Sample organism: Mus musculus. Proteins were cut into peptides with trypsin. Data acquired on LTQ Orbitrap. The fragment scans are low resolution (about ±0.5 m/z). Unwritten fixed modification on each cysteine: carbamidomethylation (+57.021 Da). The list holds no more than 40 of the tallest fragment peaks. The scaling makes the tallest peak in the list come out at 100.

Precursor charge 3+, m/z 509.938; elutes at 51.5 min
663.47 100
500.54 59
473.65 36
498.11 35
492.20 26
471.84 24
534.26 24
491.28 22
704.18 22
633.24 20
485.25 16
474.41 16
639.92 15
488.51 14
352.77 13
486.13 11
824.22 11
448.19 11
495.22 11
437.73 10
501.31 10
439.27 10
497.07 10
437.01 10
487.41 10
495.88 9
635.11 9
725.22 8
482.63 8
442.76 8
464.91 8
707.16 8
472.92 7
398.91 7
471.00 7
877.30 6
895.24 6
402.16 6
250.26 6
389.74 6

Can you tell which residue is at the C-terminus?
Lysine, symbol K.

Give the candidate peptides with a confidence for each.
DSGGSHALVAVFHPK(+6.02) (99%)

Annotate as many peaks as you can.
250.26 y2+; 352.77 y6++; 402.16 y7++; 439.27 b10-H2O++; 442.76 y13+++; 448.19 b10++; 471.84 y14+++; 498.11 b11++; 534.26 y4+; 633.24 y5+; 635.11 y12++; 639.92 b13++; 663.47 y13++; 704.18 y6+; 725.22 b8+; 824.22 b9+; 877.30 b10-H2O+; 895.24 b10+

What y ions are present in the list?
y2, y4, y5, y6, y7, y12, y13 and y14.